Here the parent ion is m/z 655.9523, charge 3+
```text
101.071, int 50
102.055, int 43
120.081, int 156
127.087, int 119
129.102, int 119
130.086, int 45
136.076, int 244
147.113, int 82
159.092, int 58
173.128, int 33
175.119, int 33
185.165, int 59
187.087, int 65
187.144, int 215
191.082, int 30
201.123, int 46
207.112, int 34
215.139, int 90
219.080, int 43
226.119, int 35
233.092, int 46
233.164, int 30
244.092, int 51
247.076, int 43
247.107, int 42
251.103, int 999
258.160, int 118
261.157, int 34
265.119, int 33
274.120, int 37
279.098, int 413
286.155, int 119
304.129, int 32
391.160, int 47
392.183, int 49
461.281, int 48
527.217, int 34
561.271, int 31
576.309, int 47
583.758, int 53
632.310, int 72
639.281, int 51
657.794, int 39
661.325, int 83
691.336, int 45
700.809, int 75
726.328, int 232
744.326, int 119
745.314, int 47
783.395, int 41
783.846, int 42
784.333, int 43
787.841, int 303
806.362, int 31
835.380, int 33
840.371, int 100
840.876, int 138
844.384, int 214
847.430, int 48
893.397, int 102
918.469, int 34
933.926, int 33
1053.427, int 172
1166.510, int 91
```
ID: DYLSSSFLC(+57.02)SDDDRASK (confidence 99%)
Mods: carbamidomethylation on C9; Chemical formula: C81H124N22O33S; Monoisotopic mass: 1964.8422 Da; Protein's organism: Homo sapiens
Explained peaks:
| m/z | ion |
|---|---|
| 251.103 | a2 |
| 279.098 | b2 |
| 787.841 | y14²⁺ |
| 136.076 | Imm-Y |
| 844.384 | y15²⁺ |
| 1053.427 | y9 |
| 120.081 | Imm-F |
| 744.326 | y13²⁺ |
| 129.102 | y1-H2O |
| 893.397 | y8 |
| 1166.510 | y10 |
| 147.113 | y1 |
| 700.809 | y12²⁺ |
| 583.758 | y10²⁺ |
| 392.183 | b3 |
| 461.281 | y4 |
| 576.309 | y5 |
| 201.123 | LS internal |
| 691.336 | y6 |
| 130.086 | y1-NH3 |
| 274.120 | LC(+57.02) internal |
| 527.217 | y9²⁺ |
| 835.380 | y15-H2O²⁺ |
| 173.128 | LS-CO internal |
| 806.362 | y7 |

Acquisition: The origin of the sample is Homo sapiens. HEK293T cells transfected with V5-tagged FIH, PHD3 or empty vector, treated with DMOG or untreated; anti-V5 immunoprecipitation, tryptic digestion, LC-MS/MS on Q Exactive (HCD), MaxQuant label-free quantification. Experimental condition: strain: HEK293T; medium: DMEM with 10% fetal calf serum and 2 mM glutamine; method: Q Exactive, HCD, label-free. Proteins were subjected to digestion with trypsin. Fragmentation method: HCD.